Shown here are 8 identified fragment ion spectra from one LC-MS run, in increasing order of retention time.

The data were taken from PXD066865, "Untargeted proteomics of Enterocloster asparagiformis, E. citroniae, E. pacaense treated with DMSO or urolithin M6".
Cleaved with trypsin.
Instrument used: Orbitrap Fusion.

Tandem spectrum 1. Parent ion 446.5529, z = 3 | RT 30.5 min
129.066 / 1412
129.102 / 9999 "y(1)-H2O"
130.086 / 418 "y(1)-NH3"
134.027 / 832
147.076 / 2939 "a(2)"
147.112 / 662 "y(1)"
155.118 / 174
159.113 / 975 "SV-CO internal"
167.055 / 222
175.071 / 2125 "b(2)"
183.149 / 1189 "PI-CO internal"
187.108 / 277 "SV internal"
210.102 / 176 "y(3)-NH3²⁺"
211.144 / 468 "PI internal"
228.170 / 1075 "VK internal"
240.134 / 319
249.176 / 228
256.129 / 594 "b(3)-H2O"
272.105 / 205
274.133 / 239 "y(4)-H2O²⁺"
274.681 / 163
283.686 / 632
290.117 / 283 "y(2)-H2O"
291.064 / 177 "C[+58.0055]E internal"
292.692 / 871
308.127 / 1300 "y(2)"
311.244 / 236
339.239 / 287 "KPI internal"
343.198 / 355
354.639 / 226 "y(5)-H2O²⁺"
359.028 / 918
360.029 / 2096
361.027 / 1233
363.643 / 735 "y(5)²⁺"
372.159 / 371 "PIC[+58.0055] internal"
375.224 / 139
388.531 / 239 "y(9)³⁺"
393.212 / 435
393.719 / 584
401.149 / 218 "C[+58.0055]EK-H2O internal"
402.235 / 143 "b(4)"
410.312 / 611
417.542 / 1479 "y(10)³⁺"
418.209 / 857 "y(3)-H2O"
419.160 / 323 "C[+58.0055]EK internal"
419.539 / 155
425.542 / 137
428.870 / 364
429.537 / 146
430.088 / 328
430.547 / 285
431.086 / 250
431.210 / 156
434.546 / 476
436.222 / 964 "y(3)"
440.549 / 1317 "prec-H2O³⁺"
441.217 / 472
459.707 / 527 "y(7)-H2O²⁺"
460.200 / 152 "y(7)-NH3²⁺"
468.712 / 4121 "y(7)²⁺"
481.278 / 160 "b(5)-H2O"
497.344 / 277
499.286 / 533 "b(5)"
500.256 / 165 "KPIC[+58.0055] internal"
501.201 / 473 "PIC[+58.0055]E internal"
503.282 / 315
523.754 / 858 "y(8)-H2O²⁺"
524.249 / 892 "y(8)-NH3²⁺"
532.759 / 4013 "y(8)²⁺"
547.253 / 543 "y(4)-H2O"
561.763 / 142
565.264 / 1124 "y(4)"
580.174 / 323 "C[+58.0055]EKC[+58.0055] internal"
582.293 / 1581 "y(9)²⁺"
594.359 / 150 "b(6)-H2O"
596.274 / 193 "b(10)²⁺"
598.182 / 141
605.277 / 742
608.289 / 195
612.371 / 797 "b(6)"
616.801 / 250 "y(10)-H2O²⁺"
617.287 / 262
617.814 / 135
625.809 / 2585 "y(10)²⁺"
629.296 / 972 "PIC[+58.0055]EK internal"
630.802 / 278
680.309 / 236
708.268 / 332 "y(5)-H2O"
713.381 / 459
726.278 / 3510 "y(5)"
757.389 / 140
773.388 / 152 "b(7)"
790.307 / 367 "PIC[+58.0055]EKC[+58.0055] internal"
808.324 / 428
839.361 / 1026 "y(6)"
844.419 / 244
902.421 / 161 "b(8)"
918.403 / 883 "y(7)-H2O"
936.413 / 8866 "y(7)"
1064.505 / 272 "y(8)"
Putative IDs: {"SSVKPIC[+58.0055]EKC[+58.0055]K": "fairly confident"}
From protein: Large ribosomal subunit protein bL36 (rpmJ, A0AA41K4L5); Location: 5-15; Taxon: Enterocloster citroniae; Precursor neutral mass: 1336.637 Da

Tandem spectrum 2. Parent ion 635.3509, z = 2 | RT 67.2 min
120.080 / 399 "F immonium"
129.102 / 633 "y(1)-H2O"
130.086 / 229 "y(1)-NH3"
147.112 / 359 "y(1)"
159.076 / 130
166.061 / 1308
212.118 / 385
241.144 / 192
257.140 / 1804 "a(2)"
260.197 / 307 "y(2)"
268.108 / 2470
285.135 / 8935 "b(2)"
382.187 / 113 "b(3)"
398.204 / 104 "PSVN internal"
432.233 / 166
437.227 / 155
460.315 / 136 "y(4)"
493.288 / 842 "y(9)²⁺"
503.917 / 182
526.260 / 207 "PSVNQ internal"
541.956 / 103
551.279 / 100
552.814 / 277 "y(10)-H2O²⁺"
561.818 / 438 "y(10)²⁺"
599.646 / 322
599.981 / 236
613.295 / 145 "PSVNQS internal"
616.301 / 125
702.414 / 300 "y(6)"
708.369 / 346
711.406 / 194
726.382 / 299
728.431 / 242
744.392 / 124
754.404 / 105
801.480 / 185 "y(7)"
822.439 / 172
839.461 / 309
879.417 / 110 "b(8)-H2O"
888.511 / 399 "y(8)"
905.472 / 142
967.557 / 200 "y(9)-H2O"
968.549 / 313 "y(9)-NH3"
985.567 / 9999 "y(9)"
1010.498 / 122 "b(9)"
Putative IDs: {"FHPSVNQSILK": "confident"}
Mods: none; Error: -0.4 ppm; Intensity explained: 77%; Precursor neutral mass: 1268.687 Da

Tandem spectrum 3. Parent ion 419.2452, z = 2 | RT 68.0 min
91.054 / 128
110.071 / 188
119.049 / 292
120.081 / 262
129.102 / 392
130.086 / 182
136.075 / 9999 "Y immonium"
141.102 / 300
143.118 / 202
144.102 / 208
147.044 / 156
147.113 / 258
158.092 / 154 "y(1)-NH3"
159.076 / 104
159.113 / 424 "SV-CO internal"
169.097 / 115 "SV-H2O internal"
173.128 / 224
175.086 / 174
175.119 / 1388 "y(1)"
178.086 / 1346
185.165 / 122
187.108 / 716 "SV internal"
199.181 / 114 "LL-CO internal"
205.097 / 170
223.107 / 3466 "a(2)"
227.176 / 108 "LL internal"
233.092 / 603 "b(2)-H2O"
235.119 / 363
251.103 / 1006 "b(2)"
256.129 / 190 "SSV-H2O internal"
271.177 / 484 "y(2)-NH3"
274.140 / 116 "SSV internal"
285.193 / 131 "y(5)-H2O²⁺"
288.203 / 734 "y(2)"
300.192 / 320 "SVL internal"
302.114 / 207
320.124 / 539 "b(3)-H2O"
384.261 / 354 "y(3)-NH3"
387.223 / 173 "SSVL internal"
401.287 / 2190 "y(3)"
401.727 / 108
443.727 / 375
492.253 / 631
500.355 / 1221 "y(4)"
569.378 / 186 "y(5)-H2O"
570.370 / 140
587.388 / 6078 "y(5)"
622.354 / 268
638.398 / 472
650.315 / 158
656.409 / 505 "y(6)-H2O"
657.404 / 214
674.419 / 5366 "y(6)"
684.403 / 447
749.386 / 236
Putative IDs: {"YSSVLLR": "confident"}
Mods: none; Error: +0.3 ppm; Intensity explained: 82%; Precursor neutral mass: 836.476 Da

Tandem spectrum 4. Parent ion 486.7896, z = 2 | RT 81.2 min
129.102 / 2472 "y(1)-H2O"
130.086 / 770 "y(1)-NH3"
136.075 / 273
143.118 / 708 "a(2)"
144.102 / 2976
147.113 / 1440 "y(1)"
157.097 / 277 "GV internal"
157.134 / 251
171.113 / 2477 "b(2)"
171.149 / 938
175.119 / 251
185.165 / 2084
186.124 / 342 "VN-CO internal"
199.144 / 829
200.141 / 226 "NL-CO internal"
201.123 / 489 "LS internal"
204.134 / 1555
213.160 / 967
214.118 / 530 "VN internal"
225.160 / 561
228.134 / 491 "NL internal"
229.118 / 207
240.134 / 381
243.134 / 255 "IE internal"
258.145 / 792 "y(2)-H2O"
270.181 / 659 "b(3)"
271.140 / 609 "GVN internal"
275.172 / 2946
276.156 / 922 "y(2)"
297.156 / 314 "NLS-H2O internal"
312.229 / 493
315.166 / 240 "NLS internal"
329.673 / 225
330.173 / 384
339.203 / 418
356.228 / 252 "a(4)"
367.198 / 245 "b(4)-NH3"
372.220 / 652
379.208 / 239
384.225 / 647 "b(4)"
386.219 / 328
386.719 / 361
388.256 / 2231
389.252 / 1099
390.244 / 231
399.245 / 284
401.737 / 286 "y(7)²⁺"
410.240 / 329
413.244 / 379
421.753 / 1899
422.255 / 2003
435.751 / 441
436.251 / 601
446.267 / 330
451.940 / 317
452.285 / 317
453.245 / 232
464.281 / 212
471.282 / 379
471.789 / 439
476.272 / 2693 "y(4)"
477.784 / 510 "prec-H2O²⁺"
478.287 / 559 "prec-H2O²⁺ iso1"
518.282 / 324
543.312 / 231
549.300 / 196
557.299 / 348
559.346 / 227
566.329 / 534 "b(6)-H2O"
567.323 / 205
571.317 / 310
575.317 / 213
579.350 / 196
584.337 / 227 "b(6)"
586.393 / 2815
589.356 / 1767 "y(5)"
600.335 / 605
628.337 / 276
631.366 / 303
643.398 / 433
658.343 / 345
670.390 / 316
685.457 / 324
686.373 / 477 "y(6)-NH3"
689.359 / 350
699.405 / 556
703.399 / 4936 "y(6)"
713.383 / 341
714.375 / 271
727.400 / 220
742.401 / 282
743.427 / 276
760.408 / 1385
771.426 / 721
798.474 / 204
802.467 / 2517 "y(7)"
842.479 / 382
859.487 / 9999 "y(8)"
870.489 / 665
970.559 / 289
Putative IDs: {"IGVNLSIEK": "confident"}
Mods: none; Error: -0.5 ppm; Intensity explained: 48%; From protein: ABC transporter, substrate-binding protein, family 5 (CLOSTASPAR_00787, C0CUY6); Location: 427-435; Taxon: [Clostridium] asparagiforme; Precursor neutral mass: 971.565 Da

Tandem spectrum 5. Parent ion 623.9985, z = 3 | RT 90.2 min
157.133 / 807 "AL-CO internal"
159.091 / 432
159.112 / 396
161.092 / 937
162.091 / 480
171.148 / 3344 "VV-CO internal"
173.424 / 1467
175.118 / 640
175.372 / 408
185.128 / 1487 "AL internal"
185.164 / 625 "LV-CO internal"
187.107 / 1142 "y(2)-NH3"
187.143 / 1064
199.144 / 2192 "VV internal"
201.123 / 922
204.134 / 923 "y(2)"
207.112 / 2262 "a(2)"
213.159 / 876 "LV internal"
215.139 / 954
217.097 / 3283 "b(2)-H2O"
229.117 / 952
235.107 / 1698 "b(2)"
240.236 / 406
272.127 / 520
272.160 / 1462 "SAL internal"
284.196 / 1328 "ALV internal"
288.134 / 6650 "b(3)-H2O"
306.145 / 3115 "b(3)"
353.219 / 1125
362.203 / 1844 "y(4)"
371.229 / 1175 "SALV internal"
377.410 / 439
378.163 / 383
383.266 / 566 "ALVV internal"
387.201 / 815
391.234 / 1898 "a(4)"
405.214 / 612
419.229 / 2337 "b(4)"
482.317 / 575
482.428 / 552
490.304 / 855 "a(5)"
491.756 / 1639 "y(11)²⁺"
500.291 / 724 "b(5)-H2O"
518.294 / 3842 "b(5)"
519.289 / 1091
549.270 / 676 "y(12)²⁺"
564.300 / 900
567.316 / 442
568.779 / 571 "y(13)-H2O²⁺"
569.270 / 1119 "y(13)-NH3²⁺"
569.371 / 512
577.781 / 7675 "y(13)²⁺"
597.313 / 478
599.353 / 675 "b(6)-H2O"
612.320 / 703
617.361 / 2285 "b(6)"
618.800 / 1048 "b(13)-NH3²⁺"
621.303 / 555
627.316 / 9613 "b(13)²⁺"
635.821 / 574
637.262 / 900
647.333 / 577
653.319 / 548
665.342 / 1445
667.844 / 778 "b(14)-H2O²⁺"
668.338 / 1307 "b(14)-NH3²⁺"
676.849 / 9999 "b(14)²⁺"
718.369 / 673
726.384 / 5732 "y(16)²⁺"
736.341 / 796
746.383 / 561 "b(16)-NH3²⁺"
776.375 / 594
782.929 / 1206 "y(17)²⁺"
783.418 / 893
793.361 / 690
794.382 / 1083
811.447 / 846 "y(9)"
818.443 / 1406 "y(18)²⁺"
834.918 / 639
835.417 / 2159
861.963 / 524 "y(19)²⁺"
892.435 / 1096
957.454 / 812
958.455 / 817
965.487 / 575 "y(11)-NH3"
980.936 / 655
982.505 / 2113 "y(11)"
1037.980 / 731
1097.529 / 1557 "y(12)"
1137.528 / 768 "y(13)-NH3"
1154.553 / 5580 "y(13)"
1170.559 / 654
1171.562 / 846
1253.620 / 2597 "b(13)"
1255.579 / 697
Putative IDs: {"FSALVVVGDGNGHVGVGTGK": "confident"}
Mods: none; Error: -0.4 ppm; Intensity explained: 74%; From protein: Small ribosomal subunit protein uS5 (rpsE, C0CVH0); Location: 35-54; Taxon: [Clostridium] asparagiforme; Precursor neutral mass: 1868.974 Da

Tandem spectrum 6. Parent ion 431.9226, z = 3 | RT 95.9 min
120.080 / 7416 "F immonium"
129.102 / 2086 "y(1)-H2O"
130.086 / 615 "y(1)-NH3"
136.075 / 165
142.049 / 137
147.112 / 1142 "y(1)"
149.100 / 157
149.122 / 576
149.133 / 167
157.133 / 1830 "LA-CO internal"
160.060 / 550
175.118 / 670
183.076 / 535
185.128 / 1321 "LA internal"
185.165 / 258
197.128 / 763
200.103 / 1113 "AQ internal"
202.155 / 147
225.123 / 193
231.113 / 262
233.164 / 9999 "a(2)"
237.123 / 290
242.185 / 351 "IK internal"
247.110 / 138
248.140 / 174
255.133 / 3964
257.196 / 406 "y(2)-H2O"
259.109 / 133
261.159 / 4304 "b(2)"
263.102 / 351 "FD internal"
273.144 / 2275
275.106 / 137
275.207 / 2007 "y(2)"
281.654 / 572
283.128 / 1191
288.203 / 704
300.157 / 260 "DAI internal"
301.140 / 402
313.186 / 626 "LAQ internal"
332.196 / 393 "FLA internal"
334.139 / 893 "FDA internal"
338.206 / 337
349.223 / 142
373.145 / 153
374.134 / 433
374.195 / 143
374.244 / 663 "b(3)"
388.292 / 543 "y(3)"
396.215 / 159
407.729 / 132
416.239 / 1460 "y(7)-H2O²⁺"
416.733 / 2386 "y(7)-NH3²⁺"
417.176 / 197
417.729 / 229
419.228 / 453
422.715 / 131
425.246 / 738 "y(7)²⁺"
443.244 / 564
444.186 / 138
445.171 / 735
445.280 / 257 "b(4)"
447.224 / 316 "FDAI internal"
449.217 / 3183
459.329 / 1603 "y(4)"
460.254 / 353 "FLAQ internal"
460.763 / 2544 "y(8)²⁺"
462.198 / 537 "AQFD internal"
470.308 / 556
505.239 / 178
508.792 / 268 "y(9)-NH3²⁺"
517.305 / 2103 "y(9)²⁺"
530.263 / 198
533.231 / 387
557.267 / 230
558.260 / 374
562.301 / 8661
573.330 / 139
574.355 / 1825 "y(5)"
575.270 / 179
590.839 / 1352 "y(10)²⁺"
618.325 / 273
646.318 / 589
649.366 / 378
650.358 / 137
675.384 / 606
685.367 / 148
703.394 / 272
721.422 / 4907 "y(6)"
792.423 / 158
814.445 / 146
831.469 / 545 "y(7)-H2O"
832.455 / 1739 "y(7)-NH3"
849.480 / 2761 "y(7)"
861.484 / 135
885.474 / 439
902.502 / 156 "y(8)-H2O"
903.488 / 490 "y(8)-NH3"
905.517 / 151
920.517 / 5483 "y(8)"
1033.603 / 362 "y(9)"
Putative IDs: {"IFLAQFDAIKK": "confident"}
Mods: none; Error: -2.5 ppm; Intensity explained: 66%; From protein: Cytidylate kinase (CLOSTASPAR_06068, C0D9W8); Location: 90-100; Taxon: [Clostridium] asparagiforme; Precursor neutral mass: 1292.746 Da

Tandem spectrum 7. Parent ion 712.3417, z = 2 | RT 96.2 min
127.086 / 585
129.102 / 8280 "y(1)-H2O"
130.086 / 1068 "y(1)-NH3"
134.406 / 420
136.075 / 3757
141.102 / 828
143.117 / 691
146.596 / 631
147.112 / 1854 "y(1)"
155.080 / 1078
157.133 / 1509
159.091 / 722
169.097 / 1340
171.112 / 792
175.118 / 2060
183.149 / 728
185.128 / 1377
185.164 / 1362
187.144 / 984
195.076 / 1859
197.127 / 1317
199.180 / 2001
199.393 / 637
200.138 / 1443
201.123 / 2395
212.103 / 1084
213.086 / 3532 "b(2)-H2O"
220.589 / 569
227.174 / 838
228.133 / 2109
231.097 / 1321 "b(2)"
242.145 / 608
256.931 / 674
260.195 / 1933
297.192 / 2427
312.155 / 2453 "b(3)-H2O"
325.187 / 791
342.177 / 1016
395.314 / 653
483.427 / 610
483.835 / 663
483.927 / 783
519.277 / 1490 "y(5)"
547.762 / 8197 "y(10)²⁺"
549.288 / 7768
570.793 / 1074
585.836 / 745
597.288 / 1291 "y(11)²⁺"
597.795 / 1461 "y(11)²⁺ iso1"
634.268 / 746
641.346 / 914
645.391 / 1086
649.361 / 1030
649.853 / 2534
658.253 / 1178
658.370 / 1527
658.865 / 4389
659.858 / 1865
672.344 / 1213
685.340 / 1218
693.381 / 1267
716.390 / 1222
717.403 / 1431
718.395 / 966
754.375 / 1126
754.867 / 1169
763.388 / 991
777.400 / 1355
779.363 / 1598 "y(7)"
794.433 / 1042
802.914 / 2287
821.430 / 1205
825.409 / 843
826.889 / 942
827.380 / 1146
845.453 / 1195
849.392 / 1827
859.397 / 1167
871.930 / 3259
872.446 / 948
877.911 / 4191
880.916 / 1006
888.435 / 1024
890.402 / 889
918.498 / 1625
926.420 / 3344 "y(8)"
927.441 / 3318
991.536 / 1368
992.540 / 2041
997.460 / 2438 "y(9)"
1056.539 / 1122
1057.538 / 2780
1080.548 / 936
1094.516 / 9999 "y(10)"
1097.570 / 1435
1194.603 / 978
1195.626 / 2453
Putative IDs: {"ETVPAFC[+58.0055]VGDTVK": "fairly confident"}
From protein: Large ribosomal subunit protein bL19 (rplS, A0A3E2VFS1); Location: 15-27; Taxon: Enterocloster citroniae; Precursor neutral mass: 1422.669 Da

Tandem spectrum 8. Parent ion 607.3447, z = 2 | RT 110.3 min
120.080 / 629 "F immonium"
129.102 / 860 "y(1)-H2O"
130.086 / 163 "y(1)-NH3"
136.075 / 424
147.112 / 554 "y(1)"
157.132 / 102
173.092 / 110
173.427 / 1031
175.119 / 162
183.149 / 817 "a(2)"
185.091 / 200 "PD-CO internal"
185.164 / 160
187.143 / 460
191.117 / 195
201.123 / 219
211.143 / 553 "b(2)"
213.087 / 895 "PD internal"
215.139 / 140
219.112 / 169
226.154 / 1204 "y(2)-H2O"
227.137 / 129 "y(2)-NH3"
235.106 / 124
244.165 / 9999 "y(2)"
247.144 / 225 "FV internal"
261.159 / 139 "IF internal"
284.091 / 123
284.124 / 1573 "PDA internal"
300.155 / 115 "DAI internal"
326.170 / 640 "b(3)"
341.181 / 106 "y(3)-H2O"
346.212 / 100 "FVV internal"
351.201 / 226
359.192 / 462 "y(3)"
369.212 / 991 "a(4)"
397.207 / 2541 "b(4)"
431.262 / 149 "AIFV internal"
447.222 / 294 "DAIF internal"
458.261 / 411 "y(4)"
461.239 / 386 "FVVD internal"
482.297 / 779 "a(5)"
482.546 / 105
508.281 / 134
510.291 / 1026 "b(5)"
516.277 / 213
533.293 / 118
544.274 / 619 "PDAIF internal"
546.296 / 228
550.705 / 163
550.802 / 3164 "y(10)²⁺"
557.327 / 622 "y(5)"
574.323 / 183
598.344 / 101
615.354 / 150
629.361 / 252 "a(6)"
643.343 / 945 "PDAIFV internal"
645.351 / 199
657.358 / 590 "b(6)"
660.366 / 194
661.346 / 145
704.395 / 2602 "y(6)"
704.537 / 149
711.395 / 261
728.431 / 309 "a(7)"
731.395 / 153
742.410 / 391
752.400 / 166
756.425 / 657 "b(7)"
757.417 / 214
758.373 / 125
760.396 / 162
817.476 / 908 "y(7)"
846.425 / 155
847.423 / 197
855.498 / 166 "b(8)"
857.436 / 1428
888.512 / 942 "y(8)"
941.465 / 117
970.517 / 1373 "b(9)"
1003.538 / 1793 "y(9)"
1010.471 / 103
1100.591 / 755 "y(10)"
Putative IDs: {"LPDAIFVVDPK": "confident"}
Mods: none; Error: -0.5 ppm; Intensity explained: 82%; Precursor neutral mass: 1212.675 Da